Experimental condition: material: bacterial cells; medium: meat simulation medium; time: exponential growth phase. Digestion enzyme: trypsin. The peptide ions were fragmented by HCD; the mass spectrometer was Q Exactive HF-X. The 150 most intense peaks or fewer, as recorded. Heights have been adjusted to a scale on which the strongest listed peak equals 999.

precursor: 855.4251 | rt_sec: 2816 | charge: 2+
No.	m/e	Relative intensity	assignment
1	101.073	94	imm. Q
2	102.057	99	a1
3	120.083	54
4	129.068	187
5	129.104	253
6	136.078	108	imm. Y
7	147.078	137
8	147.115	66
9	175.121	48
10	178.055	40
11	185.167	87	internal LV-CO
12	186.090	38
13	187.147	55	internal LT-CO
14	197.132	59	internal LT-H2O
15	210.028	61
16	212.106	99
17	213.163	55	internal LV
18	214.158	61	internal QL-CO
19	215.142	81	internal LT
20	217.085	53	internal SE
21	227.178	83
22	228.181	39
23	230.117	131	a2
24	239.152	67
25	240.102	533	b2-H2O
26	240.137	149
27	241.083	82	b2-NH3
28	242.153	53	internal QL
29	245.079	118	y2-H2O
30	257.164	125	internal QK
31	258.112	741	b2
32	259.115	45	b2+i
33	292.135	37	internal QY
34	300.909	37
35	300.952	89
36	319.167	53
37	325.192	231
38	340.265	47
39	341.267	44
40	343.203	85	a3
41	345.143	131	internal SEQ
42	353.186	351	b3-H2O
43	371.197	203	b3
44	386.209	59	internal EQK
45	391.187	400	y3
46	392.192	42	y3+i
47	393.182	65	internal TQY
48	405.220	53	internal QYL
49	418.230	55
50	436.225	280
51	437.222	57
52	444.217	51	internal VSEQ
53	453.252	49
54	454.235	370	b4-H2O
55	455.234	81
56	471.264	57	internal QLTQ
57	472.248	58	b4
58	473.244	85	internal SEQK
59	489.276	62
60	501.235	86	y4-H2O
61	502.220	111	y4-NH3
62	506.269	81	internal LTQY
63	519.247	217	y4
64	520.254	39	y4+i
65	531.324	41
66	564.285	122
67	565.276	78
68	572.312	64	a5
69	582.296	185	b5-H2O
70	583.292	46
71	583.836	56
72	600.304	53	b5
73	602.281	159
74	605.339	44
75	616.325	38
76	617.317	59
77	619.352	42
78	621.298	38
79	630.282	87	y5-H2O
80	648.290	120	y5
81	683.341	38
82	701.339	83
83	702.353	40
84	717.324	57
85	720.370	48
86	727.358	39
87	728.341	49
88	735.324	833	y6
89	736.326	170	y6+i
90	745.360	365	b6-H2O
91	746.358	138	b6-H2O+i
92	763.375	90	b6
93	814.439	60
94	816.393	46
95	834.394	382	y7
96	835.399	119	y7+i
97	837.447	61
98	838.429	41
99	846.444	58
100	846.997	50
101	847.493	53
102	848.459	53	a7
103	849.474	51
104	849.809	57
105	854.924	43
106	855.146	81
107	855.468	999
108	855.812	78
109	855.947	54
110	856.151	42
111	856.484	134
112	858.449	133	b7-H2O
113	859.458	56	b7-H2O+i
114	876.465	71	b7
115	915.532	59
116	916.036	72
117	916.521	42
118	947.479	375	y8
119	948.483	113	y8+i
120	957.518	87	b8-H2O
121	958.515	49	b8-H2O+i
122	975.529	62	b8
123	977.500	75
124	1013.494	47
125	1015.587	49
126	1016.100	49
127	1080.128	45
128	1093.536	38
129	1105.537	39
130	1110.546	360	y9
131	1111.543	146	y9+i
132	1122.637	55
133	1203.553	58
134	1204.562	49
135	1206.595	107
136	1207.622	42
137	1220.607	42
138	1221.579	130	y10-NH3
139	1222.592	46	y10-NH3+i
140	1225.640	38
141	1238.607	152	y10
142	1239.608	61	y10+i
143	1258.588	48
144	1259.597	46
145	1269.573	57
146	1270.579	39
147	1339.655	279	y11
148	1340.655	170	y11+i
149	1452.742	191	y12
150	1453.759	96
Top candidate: EQLTQYLVSEQKED
Probability: 99%
Mods: none
Elemental formula: C73H116N18O29
Bonds covered: 10 of 13
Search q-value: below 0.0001
Protein match: Sugar kinase (KII88_07145, A0AB35G152)
Location: 307-320
Precursor neutral mass: 1708.836 Da
Order not fixed by the main ion series: E1-Q2, K12-D14